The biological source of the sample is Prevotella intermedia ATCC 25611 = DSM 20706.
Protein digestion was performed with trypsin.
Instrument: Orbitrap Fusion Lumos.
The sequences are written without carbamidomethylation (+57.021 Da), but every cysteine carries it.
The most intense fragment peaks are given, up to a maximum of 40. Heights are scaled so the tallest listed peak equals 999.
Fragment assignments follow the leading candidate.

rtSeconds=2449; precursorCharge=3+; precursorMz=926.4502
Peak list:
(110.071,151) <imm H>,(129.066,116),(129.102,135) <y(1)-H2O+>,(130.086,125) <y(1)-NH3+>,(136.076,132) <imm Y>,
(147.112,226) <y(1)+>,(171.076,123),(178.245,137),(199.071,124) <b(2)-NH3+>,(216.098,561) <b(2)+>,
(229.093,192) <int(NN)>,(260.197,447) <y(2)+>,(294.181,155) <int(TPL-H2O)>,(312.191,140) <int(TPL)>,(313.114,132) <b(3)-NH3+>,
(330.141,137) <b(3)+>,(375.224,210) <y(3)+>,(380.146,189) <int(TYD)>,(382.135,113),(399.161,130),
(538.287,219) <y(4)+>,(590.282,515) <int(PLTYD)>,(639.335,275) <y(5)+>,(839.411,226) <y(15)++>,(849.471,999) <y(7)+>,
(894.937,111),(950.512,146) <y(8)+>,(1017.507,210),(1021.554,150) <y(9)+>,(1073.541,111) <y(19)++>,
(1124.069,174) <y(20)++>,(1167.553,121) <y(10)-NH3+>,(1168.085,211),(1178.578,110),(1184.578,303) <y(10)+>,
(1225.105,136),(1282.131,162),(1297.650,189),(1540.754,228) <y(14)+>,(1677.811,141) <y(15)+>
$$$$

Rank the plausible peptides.
TNNNSTLNLQHGGEIM(+31.99)ATPLTYDIK
Reliability: 0.90
Other candidates: none close

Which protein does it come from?
2,6-beta-D-fructofuranosidase (CTM53_03705, A0AAJ3RS84), residues 579 to 603; number of other genes with the same peptide: 10.

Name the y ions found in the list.
y1, y2, y3, y4, y5, y7, y8, y9, y10, y14, y15, y19 and y20.

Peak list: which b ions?
b2 and b3.